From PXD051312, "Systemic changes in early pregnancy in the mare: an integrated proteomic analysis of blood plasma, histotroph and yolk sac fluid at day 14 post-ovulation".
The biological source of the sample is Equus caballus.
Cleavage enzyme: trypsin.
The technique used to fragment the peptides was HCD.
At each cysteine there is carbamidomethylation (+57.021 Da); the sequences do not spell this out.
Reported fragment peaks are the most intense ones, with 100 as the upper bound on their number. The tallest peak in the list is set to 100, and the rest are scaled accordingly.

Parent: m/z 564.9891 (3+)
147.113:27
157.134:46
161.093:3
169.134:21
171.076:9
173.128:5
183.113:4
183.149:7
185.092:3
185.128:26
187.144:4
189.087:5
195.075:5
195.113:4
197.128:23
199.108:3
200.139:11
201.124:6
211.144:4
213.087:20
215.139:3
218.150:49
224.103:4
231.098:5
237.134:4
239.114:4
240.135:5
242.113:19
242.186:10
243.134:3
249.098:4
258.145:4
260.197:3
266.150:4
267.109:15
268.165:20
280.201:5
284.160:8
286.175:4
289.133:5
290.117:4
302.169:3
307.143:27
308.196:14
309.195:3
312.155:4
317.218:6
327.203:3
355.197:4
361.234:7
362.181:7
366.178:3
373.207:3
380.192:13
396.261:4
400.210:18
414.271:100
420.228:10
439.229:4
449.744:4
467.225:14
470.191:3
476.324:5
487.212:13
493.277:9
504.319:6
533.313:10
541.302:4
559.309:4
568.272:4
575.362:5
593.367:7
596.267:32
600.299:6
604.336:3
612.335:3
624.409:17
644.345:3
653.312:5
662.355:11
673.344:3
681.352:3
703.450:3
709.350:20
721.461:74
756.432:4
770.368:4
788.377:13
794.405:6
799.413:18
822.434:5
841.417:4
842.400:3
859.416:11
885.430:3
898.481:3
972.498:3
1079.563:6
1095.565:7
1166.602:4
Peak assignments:
147.113 y1
218.150 y2
317.218 y3
414.271 y4
624.409 y6
721.461 y7
361.234 y7++
604.336 y11++
185.128 b2
373.207 b4
972.498 b9
1166.602 b11
200.139 y2-H2O
201.124 y2-NH3
396.261 y4-H2O
355.197 b4-H2O
157.134 a2
559.309 parent-NH3+++
268.165 PVA internal
284.160 STL-H2O internal
302.169 STL internal
308.196 PPI internal
487.212 KEND internal
504.319 PPIPV internal
Match: IASTLKENDPPIPVAK
Estimated probability: 98%
Formula: C76H129N19O24
Error: -0.2 ppm
Explained intensity: 45%
Bonds covered: 10 of 15
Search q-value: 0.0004
Order taken from the database: I1-A2, S3-T4, K6-D9